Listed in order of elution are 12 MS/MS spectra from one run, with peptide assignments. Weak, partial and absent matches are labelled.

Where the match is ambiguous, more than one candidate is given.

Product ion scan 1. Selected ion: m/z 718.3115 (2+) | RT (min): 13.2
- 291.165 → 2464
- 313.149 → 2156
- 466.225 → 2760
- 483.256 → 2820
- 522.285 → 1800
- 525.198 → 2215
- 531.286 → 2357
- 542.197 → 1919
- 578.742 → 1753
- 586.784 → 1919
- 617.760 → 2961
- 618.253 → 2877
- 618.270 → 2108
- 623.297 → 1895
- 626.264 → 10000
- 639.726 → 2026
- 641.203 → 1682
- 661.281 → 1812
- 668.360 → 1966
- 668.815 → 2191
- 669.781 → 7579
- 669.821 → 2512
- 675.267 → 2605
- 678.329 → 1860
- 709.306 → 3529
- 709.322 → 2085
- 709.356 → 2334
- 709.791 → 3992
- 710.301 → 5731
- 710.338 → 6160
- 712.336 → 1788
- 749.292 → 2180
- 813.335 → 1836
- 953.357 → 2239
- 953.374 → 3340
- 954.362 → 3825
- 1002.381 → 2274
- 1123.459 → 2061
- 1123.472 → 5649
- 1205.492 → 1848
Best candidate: PSQGLY[+79.9663]SSSASSGK (98%)
Cleavages seen: 6 of 13
Species: Homo sapiens
Measured neutral mass: 1434.608 Da
Matched peaks: y3 at 291.165; b3 at 313.149; b5-NH3 at 466.225; b5 at 483.256; internal-QGLY[+79.9663] at 542.197; y7 at 623.297; y12^2+ at 626.264; y13^2+ at 669.781; precursor-H2O^2+ at 709.306; precursor-NH3^2+ at 709.791; y9 at 953.357; y11 at 1123.472

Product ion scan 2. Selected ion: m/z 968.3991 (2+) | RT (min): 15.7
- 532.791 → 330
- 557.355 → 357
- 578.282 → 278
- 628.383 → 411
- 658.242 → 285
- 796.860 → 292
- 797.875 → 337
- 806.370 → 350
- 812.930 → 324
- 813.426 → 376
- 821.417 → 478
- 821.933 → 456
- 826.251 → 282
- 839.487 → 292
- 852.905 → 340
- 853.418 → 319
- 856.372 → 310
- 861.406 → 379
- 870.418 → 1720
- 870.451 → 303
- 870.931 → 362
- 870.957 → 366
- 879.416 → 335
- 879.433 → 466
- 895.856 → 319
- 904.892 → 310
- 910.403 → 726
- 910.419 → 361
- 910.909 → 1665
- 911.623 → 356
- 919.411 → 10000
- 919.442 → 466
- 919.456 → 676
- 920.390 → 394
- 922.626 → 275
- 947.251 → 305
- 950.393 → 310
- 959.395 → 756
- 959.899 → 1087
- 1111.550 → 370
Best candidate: none found
Measured neutral mass: 1934.784 Da

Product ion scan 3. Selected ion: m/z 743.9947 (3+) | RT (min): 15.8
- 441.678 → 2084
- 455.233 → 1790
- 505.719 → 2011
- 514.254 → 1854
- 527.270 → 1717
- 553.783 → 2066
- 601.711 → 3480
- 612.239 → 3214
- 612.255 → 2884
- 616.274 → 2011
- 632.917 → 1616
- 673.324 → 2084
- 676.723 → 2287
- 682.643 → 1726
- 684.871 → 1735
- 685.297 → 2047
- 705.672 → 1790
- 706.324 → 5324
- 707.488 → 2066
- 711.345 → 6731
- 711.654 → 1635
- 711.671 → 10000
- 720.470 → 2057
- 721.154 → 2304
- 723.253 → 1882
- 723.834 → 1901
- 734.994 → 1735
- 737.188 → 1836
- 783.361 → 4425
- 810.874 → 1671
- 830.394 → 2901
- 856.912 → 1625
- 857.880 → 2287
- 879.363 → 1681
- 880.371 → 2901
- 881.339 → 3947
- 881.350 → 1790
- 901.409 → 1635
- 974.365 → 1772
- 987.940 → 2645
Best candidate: DAASKPSGEGSFSKPGDGGS[+79.9663]PSK (45%) / DAASKPSGEGSFSKPGDGGSPS[+79.9663]K (10%)
The peaks do not settle the modification site.
Measured neutral mass: 2228.962 Da
Matched peaks (top candidate): b5-H2O at 455.233; y6-H3PO4 at 514.254; y6 at 612.239; y14-H2O^2+ at 685.297; precursor-H3PO4^3+ at 711.345; b15^2+ at 723.834; y9-H3PO4 at 783.361; y18-H3PO4^2+ at 830.394; b19-H2O^2+ at 857.880; y18^2+ at 879.363; y9 at 881.339; b20-H3PO4^2+ at 901.409

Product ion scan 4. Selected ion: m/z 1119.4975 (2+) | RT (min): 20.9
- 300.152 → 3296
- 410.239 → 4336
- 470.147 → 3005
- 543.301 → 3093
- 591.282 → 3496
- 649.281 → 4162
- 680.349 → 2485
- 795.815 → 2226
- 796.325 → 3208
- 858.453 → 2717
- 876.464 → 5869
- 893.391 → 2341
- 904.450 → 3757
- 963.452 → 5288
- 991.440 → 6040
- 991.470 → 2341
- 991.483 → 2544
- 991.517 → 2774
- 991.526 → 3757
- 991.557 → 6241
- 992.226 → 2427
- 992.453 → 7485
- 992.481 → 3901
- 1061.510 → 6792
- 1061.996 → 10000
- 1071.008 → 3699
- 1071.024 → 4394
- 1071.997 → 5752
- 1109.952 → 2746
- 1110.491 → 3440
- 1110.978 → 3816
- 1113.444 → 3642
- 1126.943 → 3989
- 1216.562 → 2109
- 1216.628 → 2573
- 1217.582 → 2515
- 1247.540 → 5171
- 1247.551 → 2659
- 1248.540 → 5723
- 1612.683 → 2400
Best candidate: VLQEASS[+79.9663]PVPQETNSNTDNK (20%) / VLQEAS[+79.9663]SPVPQETNSNTDNK (5%)
The peaks do not settle the modification site.
Measured neutral mass: 2236.980 Da
Matched peaks (top candidate): y5 at 591.282; y8 at 893.391; a9 at 963.452; b9 at 991.440; precursor-H2O^2+ at 1110.491; precursor-NH3^2+ at 1110.978; b11 at 1216.562; y11 at 1247.551

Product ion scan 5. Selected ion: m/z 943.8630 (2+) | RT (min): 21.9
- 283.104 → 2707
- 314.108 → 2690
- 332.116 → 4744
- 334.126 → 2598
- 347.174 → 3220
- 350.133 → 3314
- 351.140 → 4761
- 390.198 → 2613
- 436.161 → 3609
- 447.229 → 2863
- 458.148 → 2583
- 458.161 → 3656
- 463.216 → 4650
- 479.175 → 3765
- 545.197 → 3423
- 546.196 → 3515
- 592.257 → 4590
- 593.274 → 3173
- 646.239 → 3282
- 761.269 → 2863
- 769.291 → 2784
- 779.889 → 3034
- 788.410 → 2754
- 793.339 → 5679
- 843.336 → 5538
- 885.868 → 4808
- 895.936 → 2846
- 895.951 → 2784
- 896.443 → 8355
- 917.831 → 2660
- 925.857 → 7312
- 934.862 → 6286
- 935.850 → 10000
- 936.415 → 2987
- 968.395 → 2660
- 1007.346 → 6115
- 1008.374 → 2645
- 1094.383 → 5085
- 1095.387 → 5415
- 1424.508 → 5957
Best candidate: DSFIENSSSNC[+57.0215]TSGSS[+79.9663]K (65%) / DSFIENSSSNC[+57.0215]TSGS[+79.9663]SK (25%) / DSFIENSSSNC[+57.0215]TS[+79.9663]GSSK (5%)
The peaks do not settle the modification site.
Species: Homo sapiens
Measured neutral mass: 1885.711 Da
Matched peaks (top candidate): y2 at 314.108; b3 at 350.133; internal-FIE at 390.198; y4 at 458.161; b4 at 463.216; y5 at 545.197; b5 at 592.257; y6 at 646.239; y14^2+ at 769.291; b7 at 793.339; y9 at 1007.346; y10 at 1094.383; y10 isotope at 1095.387; y13 at 1424.508

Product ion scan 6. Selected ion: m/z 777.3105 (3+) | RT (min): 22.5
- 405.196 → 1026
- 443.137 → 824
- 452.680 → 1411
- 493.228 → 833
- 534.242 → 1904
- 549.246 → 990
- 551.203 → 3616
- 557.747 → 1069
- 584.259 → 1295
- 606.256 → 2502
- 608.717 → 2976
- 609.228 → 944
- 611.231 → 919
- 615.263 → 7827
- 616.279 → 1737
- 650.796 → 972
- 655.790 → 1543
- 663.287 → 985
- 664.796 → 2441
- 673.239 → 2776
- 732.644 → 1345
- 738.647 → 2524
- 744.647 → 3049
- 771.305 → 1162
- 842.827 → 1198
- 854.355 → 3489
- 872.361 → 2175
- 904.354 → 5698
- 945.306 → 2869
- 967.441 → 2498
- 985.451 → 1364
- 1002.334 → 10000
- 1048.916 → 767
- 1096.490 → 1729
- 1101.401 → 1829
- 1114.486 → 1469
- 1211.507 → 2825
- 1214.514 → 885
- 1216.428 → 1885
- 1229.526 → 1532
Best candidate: no peptide assigned
Measured neutral mass: 2328.910 Da

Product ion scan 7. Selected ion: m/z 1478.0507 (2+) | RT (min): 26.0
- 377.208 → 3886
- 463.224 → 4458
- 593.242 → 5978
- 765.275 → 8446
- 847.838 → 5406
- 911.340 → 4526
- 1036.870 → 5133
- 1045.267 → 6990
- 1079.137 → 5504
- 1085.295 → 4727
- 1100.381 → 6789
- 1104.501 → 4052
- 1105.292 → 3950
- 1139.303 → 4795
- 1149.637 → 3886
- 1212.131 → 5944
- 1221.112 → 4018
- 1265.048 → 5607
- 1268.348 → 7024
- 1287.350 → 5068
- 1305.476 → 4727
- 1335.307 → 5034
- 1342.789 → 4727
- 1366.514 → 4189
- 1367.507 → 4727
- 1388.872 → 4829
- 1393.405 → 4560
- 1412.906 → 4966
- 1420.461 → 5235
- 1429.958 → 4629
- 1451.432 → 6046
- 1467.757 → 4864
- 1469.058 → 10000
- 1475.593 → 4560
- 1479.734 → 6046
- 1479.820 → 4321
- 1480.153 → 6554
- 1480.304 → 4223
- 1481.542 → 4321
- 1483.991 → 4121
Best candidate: GGGGYGGSGDGY[+79.9663]N[+0.9840]GFGNDGGYGGGGPGYSGGSR (35%) / GGGGYGGSGDGYNGFGNDGGY[+79.9663]GGGGPGYSGGSR selected as M+1 (5%) / GGGGYGGSGDGY[+79.9663]NGFGN[+0.9840]DGGYGGGGPGYSGGSR (5%)
Measured neutral mass: 2954.087 Da
Matched peaks (top candidate): y5 at 463.224; b8 at 593.242; b10 at 765.275; precursor-H2O^2+ at 1469.058

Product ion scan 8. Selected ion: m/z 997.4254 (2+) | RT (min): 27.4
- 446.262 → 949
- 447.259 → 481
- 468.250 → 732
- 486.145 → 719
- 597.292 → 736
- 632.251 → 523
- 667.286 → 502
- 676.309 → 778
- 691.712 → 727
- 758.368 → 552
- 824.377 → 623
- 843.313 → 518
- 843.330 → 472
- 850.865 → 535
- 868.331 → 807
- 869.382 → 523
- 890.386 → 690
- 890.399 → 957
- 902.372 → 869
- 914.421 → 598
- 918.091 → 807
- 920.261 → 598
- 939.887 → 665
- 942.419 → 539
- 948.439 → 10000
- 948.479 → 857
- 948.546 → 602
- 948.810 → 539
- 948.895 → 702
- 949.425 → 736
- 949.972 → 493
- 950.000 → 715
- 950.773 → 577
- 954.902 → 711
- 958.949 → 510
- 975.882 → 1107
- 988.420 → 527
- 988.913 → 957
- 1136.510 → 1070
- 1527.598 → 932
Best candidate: PVRDEYEYVS[+79.9663]DDGELK (65%) / PVRDEY[+79.9663]EYVSDDGELK (10%) / PVRDEYEY[+79.9663]VSDDGELK (5%)
The peaks do not settle the modification site.
Species: Homo sapiens
Measured neutral mass: 1992.836 Da
Matched peaks (top candidate): y4 at 446.262; b4 at 468.250; b5 at 597.292; y6 at 676.309; y7 at 843.313; y15-H2O^2+ at 939.887; precursor-H3PO4^2+ at 948.439; y15^2+ at 948.895; precursor-H2O^2+ at 988.420; precursor-NH3^2+ at 988.913; y10-H3PO4 at 1136.510

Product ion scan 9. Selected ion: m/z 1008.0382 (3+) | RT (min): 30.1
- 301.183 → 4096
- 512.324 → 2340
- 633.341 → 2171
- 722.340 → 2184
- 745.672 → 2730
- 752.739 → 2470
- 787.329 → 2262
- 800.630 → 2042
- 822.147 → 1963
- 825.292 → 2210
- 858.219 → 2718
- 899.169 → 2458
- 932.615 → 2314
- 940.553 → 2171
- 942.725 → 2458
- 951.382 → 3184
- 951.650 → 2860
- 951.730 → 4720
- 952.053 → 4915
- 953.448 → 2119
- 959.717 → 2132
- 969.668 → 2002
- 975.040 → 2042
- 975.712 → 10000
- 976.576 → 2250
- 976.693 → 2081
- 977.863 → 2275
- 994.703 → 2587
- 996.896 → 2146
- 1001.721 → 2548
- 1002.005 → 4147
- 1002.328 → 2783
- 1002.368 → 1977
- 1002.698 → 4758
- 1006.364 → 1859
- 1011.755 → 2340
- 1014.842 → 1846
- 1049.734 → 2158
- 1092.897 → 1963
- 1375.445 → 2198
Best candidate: no reliable match
Measured neutral mass: 3021.093 Da

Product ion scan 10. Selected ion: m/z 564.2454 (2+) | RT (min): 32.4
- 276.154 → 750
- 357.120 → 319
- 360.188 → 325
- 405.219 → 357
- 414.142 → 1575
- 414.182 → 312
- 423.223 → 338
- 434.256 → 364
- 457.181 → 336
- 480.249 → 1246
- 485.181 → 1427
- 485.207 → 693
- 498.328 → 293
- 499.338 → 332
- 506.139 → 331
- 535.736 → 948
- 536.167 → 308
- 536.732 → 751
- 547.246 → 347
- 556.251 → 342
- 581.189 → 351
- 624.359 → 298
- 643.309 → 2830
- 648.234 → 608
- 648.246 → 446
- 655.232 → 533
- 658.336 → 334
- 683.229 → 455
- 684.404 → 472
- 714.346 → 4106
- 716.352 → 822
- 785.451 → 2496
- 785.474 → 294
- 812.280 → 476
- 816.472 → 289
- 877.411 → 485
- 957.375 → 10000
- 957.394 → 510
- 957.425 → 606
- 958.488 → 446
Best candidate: GIY[+79.9663]AYGFEK (99%)
Cleavages seen: 7 of 8
Measured neutral mass: 1126.476 Da
Matched peaks: y2 at 276.154; internal-IY[+79.9663] at 357.120; y3-H2O at 405.219; b3 at 414.142; y3 at 423.223; y4 at 480.249; b4 at 485.181; y8^2+ at 535.736; y5 at 643.309; b5 at 648.246; y6 at 714.346; y7 at 957.375

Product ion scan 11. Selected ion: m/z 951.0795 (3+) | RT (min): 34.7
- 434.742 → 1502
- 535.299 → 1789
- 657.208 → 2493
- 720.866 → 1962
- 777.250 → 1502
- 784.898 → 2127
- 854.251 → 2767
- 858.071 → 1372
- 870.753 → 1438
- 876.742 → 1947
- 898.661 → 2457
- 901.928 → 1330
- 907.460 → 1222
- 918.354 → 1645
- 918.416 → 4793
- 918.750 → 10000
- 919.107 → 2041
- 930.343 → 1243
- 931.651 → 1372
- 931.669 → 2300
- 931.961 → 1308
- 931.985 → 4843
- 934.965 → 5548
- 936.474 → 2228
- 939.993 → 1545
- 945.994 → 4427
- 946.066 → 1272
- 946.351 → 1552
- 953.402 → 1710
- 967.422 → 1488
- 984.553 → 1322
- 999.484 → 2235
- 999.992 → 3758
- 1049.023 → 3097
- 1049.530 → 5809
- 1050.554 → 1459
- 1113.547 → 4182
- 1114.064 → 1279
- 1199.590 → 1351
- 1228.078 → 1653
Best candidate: S[+79.9663]GGDGGDEVEGSGVGAGEGETVQHFPLAR (90%)
Cleavages seen: 9 of 28
Species: Homo sapiens
Measured neutral mass: 2850.217 Da
Matched peaks: y7^2+ at 434.742; b8-H3PO4 at 657.208; y13^2+ at 720.866; y15^2+ at 784.898; b9 at 854.251; precursor-H3PO4^3+ at 918.416; precursor-H3PO4^3+ isotope at 918.750; y19^2+ at 934.965; y20^2+ at 999.484; y20^2+ isotope at 999.992; y21^2+ at 1049.023; y21^2+ isotope at 1049.530; y22^2+ at 1113.547; y24^2+ at 1199.590; y25^2+ at 1228.078

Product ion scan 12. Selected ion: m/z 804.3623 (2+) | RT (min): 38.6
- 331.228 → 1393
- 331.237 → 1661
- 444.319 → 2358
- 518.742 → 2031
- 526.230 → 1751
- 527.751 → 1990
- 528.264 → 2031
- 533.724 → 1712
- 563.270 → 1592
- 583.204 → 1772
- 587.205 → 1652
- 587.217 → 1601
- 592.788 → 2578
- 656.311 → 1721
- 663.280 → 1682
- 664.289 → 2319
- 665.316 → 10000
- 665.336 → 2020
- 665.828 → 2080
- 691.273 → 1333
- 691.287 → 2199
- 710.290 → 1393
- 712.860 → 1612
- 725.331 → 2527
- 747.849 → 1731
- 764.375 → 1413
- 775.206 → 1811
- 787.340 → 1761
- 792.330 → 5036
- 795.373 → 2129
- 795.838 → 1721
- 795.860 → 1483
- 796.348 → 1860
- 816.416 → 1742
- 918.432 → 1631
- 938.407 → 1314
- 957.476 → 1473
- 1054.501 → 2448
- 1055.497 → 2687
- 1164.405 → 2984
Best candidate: DYFGAHTY[+79.9663]ELLAK (98%)
Cleavages seen: 7 of 12
Species: Homo sapiens
Measured neutral mass: 1606.710 Da
Matched peaks: y3 at 331.237; y4 at 444.319; y8-H2O^2+ at 518.742; y8^2+ at 527.751; y9^2+ at 563.270; y11-H2O^2+ at 656.311; y11^2+ at 665.316; b6 at 691.287; b7 at 792.330; precursor-NH3^2+ at 795.838; y8 at 1054.501; y8 isotope at 1055.497; b9 at 1164.405

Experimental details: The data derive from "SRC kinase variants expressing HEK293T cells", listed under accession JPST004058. Material from Homo sapiens was analysed. HEK293T cells expressing GFP-fused SRC kinase domain variants were compared with GFP-only control cells. Phosphopeptides were enriched and analysed by phosphoproteomics to study the effects of the variants. Experimental condition: strain: HEK293T; material: cell lysate; extract: TiO2 phosphopeptide enrichment. The protease used was trypsin.